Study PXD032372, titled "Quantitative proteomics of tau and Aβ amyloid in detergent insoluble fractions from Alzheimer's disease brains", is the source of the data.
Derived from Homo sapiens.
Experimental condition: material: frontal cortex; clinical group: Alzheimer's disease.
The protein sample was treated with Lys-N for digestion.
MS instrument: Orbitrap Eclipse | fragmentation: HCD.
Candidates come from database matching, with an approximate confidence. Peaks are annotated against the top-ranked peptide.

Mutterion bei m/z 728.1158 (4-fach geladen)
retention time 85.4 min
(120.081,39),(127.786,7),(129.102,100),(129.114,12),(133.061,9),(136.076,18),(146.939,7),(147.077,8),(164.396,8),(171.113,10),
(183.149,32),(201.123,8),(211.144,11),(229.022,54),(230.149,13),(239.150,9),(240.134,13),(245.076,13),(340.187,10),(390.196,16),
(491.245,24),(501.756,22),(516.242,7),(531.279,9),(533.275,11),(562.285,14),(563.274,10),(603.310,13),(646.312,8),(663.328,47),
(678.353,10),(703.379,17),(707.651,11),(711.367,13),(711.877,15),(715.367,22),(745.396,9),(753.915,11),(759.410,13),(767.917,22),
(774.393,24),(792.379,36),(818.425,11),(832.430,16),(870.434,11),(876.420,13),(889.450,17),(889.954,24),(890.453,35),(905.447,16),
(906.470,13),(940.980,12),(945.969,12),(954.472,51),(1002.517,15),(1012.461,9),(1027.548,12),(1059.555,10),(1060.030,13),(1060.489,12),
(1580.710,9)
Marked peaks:
* 120.081 = immonium F
* 133.061 = y1
* 171.113 = internal-GL
* 183.149 = internal-PL-CO
* 201.123 = internal-LS
* 211.144 = internal-PL
* 230.149 = internal-TK
* 239.150 = b2-H2O
* 240.134 = b2-NH3
* 245.076 = y2-NH3
* 340.187 = internal-EPL
* 390.196 = y3
* 491.245 = y4
* 501.756 = y9 2+
* 516.242 = b4-NH3
* 533.275 = b4
* 562.285 = y5
* 646.312 = y6-NH3
* 663.328 = y6
* 703.379 = b6
* 711.367 = b13 2+
* 759.410 = b14-NH3 2+
* 767.917 = b14 2+
* 792.379 = y7
* 832.430 = b15 2+
* 889.450 = b8
* 889.954 = b16 2+
* 890.453 = b16 2+ M+1
* 905.447 = y8
* 945.969 = b17-NH3 2+
* 954.472 = b17 2+
* 1002.517 = y9
* 1059.555 = b19 2+
Rank 1: KQFEGLADKLSFGLEDEPLETATKEN, near certain
Modifications: none
Formula: C128H201N31O46
Mass error: -0.0 ppm
Explained intensity: 57%
Backbone bonds with an ion: 15 of 25
Taxon: Homo sapiens
Measured neutral mass: 2908.434 Da